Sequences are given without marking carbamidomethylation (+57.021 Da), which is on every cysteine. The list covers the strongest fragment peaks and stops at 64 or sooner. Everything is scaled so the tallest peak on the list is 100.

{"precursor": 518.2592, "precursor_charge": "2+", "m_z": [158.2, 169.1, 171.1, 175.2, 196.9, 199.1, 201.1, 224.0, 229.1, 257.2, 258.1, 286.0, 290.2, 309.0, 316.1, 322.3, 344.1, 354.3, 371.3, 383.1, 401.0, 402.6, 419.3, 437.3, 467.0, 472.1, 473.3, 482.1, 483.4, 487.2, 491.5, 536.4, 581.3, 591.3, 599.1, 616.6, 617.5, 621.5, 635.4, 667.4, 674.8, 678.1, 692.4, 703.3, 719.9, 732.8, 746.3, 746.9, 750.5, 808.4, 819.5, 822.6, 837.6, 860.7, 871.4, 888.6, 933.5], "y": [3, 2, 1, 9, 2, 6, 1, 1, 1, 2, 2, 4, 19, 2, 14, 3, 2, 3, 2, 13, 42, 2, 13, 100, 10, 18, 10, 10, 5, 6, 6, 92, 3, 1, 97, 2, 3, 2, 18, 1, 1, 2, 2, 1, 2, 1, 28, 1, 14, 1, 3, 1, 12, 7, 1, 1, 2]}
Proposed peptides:
1) (fo)-GISDVVFDR | 0.90
Modified residues: formylation on the N-terminus | Elemental formula: C45H70N12O16 | Calculated monoisotopic mass: 1034.5033 Da | Matched intensity: 81% | Backbone bonds with an ion: 7 of 8 | From protein: Large ribosomal subunit protein uL18 (rplR, P46899) | Location: 89-97 | Residues the ladder does not order: G1-I2
Marked peaks: 437.3: y(3) | 599.1: b(6) | 536.4: y(4) | 401.0: b(4) | 746.3: b(7) | 290.2: y(2) | 635.4: y(5) | 750.5: y(6) | 419.3: y(3)-H2O or y(7)^2+ | 383.1: b(4)-H2O | 837.6: y(7) | 467.0: y(8)-H2O^2+ | 482.1: b(5)-H2O | 175.2: y(1) | 199.1: b(2) | 286.0: b(3) | 581.3: b(6)-H2O | 819.5: y(7)-H2O | 617.5: y(5)-H2O | 158.2: y(1)-NH3

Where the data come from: Organism(s): Bacillus subtilis subsp. subtilis str. 168. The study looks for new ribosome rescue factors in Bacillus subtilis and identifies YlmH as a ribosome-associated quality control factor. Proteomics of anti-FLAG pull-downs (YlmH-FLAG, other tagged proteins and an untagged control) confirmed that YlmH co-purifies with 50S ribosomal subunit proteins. Experimental condition: strain: 168; material: cells; medium: LB; extract: anti-FLAG affinity pull-down, in-gel tryptic digest. The protease used was trypsin. What were the spectra measured on? Q Exactive Plus. Fragment tolerance: 0.5 m/z.